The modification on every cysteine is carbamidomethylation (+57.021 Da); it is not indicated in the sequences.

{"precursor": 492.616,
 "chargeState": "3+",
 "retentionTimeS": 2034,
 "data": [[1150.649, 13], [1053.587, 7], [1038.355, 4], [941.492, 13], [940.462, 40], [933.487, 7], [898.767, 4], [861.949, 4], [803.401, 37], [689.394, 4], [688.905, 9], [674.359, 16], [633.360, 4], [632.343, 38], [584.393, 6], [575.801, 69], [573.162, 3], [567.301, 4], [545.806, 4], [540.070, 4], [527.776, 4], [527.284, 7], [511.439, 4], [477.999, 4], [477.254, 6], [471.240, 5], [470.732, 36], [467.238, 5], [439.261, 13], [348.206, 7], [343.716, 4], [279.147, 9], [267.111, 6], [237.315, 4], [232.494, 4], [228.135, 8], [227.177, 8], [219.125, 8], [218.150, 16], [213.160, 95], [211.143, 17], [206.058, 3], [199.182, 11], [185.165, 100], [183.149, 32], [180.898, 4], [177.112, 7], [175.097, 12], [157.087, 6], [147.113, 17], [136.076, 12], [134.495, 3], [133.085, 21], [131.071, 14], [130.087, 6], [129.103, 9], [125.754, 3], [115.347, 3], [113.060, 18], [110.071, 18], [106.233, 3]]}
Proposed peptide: VLIPIHEANRDAK (secure, 99%)
PTMs: none | Elemental formula: C65H110N20O19 | Theoretical neutral mass: 1474.8256 Da | Bonds covered: 7 of 12 | Protein: Dedicator of cytokinesis protein 7 (DOCK7, Q96N67) | Protein positions: 1800-1812 | Residues the ladder does not order: V1-L2, P4-I5, A8-D11
Interpreted peaks: immonium H at 110.071, y1-18 at 129.103, y1-17 at 130.087, y1 at 147.113, int. IP-28 at 183.149, a2 at 185.165, int. LI-28 at 199.182, int. IP at 211.143, b2 at 213.160, y2 at 218.150, int. LI at 227.177, int. HE at 267.111, y8^2+ at 470.732, y10^2+ at 575.801, y11^2+ at 632.343, y6 at 674.359, y7 at 803.401, y8 at 940.462

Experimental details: The sample material stems from Homo sapiens. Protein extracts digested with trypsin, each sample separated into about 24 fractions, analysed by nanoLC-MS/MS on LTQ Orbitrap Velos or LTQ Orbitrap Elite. Enzymatic digestion was performed using trypsin. Precursor fragmentation: HCD.